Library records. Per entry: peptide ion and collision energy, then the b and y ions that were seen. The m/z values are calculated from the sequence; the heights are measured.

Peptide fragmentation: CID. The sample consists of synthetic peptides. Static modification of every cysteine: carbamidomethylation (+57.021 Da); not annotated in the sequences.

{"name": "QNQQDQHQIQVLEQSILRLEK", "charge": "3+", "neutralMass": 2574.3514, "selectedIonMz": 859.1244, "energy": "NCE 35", "mz": [276.1554, 329.7159, 371.1674, 389.2395, 429.7740, 440.1888, 493.8033, 499.2259, 504.2181, 545.3406, 558.3246, 560.7601, 614.2529, 624.7894, 658.4246, 664.4008, 674.3237, 728.4301, 730.8657, 742.3115, 771.5087, 784.9722, 795.3870, 849.0015, 858.5407, 859.4163, 879.3704, 902.9323, 917.5309, 959.4743, 981.5602, 986.5993, 1007.4290, 1016.0164, 1039.0736, 1094.0669, 1103.1029, 1115.6418, 1120.5131, 1150.6089, 1167.1322, 1215.1302, 1228.7260, 1248.5715, 1327.7944, 1455.8529, 1589.7666], "h": [5, 1, 10, 10, 3, 7, 16, 3, 3, 26, 7, 7, 12, 3, 29, 12, 1, 26, 25, 7, 19, 23, 19, 69, 4, 4, 3, 3, 88, 5, 100, 32, 22, 1, 78, 22, 16, 36, 3, 7, 22, 36, 19, 3, 10, 4, 1], "label": ["y2+", "y5++", "b3+", "y3+", "y7++", "b7++", "y8++", "b4+", "b8++", "y4+", "y9++", "b9++", "b5+", "b10++", "y5+", "y11++", "b11++", "y12++", "b12++", "b6+", "y6+", "y13++", "b13++", "y14++", "y7+", "b14++", "b7+", "b15++", "y15++", "b16++", "y16++", "y8+", "b8+", "b17++", "y17++", "b18++", "y18++", "y9+", "b9+", "b19++", "y19++", "b20++", "y10+", "b10+", "y11+", "y12+", "b13+"]}

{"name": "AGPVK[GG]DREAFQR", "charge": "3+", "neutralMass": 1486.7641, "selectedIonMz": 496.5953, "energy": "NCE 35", "mz": [403.7170, 419.7301, 461.2305, 484.2514, 567.3250, 582.2994, 631.8336, 680.3600, 708.8707], "h": [25, 8, 42, 17, 8, 100, 50, 83, 25], "label": ["y6++", "b7++", "y7++", "b8++", "b5+", "y8++", "y9++", "y10++", "y11++"]}

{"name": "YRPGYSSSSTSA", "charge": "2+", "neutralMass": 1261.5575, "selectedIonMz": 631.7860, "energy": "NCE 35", "mz": [278.1347, 320.1717, 365.1667, 449.7063, 452.1987, 474.2459, 493.2223, 539.2308, 543.7462, 550.2543, 587.2622, 637.3093, 724.3413, 789.3261, 811.3734, 898.4053, 943.4003, 985.4374, 1086.4851], "h": [4, 52, 2, 5, 2, 3, 5, 4, 22, 3, 96, 4, 6, 1, 8, 14, 100, 16, 27], "label": ["y3+", "b2+", "y4+", "b8++", "y5+", "b4+", "b9++", "y6+", "b10++", "y11++", "b11++", "b5+", "b6+", "y8+", "b7+", "b8+", "y10+", "b9+", "b10+"]}